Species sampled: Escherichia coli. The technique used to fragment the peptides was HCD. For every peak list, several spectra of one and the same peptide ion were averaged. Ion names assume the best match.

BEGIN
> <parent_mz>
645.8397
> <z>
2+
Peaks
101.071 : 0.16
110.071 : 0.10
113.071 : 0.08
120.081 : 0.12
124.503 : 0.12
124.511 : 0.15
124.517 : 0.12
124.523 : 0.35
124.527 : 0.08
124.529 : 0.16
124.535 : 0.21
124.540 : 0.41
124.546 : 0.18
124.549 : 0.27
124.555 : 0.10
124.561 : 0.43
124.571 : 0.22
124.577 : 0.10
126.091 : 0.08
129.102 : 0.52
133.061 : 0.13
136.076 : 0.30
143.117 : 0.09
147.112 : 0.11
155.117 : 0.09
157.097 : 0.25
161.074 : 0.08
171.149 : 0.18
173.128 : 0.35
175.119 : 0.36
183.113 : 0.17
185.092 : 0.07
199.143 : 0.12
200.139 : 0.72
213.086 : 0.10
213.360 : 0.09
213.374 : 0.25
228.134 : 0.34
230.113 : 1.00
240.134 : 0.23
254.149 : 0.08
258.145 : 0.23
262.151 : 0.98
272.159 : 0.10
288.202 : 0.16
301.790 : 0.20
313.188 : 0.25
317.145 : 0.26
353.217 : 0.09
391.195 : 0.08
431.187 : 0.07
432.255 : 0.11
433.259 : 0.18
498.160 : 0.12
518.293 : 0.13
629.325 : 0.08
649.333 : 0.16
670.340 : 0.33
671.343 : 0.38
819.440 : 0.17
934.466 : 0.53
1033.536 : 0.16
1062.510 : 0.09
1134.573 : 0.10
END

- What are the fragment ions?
  126.09 [immonium K(ac)-NH3], 129.10 [a2], 143.12 [immonium K(ac)], 157.10 [b2], 175.12 [y1], 240.13 [b3-H2O], 258.15 [b3], 288.20 [y2], 518.29 [y4], 649.33 [y5], 819.44 [y6], 934.47 [y7], 1033.54 [y8], 1134.57 [y9]

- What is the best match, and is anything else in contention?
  {"GVTVDK(ac)MTELR": "99%"}

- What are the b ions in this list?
  b2 and b3.

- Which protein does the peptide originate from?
  Large ribosomal subunit protein uL10 (rplJ, P0A7J3), residues 32 to 42.

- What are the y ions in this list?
  y1, y2, y4, y5, y6, y7, y8 and y9.

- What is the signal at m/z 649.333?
  At m/z 649.333 the ion is y5, which denotes the last 5 residues (MTELR), charge 1+.